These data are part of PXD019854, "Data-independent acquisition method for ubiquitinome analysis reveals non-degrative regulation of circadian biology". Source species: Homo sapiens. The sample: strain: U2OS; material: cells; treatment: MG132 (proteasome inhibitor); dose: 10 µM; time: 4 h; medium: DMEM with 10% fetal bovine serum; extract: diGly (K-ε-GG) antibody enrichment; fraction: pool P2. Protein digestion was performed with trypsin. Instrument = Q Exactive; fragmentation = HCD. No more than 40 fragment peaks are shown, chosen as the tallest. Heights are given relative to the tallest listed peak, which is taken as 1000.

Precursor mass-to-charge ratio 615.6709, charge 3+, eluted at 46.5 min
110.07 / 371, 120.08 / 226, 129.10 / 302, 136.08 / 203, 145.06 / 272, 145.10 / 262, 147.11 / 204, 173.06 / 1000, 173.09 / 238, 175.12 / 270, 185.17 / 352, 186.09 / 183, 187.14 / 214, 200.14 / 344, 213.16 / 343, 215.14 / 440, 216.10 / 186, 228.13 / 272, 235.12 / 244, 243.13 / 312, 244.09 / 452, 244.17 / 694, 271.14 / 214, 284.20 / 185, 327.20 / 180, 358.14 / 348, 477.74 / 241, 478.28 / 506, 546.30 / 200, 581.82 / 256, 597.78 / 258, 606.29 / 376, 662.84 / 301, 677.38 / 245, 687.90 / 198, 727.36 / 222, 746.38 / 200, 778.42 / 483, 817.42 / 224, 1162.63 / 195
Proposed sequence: DGANIVIAAK(gg)TAQPHPK (almost certain)
Molecular formula: C80H133N25O25
Intensity explained: 70%
Precursor neutral mass: 1843.991 Da
Labelled peaks:
110.07 / 371 (immonium H), 120.08 / 226 (?), 129.10 / 302 (y1-H2O), 136.08 / 203 (?), 145.06 / 272 (a2), 145.10 / 262 (internal-TA-CO), 147.11 / 204 (y1), 173.06 / 1000 (b2), 173.09 / 238 (internal-TA), 175.12 / 270 (?), 185.17 / 352 (internal-IV-CO), 186.09 / 183 (internal-AN), 187.14 / 214 (?), 200.14 / 344 (internal-NI-CO), 213.16 / 343 (internal-IV), 215.14 / 440 (?), 216.10 / 186 (a3), 228.13 / 272 (internal-NI), 235.12 / 244 (internal-PH), 243.13 / 312 (?), 244.09 / 452 (b3), 244.17 / 694 (y2), 271.14 / 214 (?), 284.20 / 185 (internal-VIA), 327.20 / 180 (internal-NIV), 358.14 / 348 (b4), 477.74 / 241 (?), 478.28 / 506 (y4), 546.30 / 200 (y9^2), 581.82 / 256 (y10^2), 597.78 / 258 (?), 606.29 / 376 (?), 662.84 / 301 (?), 677.38 / 245 (y6), 687.90 / 198 (y12^2), 727.36 / 222 (?), 746.38 / 200 (?), 778.42 / 483 (y7), 817.42 / 224 (?), 1162.63 / 195 (y10)